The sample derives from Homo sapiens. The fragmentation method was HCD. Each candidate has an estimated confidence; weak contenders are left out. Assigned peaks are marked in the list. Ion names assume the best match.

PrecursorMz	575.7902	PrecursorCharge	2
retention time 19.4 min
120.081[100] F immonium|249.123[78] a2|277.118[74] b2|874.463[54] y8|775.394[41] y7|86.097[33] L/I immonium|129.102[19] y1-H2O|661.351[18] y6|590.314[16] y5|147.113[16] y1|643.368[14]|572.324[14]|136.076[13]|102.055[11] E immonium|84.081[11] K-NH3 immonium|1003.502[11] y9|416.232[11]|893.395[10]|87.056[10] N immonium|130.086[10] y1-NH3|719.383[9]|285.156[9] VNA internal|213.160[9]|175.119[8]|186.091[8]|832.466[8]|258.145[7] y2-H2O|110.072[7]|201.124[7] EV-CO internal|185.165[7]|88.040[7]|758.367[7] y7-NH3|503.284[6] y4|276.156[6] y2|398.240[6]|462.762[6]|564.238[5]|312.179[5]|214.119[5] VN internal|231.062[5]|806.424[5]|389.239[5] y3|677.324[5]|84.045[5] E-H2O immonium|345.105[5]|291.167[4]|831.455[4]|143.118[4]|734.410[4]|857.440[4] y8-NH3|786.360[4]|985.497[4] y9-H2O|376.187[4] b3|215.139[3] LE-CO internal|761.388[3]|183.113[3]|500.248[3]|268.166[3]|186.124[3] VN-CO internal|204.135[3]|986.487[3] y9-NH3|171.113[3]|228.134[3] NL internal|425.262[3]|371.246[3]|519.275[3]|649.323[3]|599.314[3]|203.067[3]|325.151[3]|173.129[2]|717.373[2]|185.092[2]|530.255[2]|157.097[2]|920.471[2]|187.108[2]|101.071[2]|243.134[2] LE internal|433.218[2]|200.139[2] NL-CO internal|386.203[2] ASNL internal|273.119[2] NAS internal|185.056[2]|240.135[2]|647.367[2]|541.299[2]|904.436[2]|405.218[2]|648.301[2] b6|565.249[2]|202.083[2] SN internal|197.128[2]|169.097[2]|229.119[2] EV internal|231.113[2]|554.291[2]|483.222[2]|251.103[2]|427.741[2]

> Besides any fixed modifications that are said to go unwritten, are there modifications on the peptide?
Nope.

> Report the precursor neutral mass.
Take the m/z, subtract 1.00728, multiply what remains by 2, and you get 1149.566 Da.

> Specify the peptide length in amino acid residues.
It contains 10 residues.

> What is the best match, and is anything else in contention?
FEVNASNLEK
Confidence in the match: very strong

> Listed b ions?
b2, b3 and b6.

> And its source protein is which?
Leucine--tRNA ligase, cytoplasmic (LARS1, Q9P2J5), residues 30 to 39.